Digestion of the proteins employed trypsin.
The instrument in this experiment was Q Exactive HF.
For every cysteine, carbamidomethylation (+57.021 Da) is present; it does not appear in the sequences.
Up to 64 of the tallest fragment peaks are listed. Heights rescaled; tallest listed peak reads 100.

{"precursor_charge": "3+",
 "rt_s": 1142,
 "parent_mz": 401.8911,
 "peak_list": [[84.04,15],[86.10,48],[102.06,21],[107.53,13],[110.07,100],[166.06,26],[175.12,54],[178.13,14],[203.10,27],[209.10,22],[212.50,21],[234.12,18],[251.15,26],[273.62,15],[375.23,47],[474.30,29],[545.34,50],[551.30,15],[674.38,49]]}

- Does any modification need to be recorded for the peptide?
  No, nothing to report.

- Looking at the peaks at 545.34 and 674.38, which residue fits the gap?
  Subtraction gives 129.04, which matches the residue mass of glutamate (E) (129.04).

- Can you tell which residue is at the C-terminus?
  R, arginine.

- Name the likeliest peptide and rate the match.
  LHAAHEAVTVR - 99%

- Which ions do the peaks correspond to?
  m/z 84.04: E-H2O immonium
m/z 86.10: L/I immonium
m/z 102.06: E immonium
m/z 110.07: H immonium
m/z 175.12: y1
m/z 209.10: internal-HA
m/z 251.15: b2
m/z 375.23: y3
m/z 474.30: y4
m/z 545.34: y5
m/z 674.38: y6